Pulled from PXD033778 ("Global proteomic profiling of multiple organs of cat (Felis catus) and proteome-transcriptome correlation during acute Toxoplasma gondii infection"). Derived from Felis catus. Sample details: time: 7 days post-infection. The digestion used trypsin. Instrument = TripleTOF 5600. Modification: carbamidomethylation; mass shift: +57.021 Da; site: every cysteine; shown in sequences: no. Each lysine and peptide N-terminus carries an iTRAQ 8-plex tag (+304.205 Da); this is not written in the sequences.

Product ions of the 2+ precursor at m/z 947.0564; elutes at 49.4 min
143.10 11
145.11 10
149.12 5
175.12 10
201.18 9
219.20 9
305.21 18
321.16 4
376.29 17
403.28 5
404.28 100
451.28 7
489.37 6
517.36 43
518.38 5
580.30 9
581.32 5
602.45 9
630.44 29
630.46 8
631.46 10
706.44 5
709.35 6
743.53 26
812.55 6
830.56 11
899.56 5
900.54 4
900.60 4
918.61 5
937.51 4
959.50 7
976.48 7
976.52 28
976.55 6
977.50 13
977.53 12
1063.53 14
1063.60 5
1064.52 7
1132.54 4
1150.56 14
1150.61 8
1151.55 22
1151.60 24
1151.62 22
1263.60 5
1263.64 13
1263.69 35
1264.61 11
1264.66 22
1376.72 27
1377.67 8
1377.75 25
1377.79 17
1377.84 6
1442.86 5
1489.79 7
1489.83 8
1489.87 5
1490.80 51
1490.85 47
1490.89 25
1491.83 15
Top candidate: VLLLSSPGLEELYR
Confidence: 0.99
Mods: only the fixed ones
Chemical formula: C80[13C]7H145N20[15N]O25
Calculated monoisotopic mass: 1892.0926 Da
Share of listed intensity explained: 44%
Cleavages seen: 10 of 13
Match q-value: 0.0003
Protein's organism: Felis catus
Observed mass: 1892.098 Da
Peak assignments: {"b1": 404.28, "b2": 517.36, "b3": 630.44, "y8": 976.52, "y12": 1376.72, "b4": 743.53, "tag ion": 305.21, "a1": 376.29, "y10": 1150.56, "y9": 1063.53, "y11": 1263.64, "b5": 830.56, "y1": 175.12, "a3": 602.45, "y4": 580.30, "y13": 1489.83, "y8-NH3": 959.50, "a2": 489.37, "y5": 709.35, "b5-H2O": 812.55, "b11": 1442.86, "y2-NH3": 321.16, "y10-H2O": 1132.54}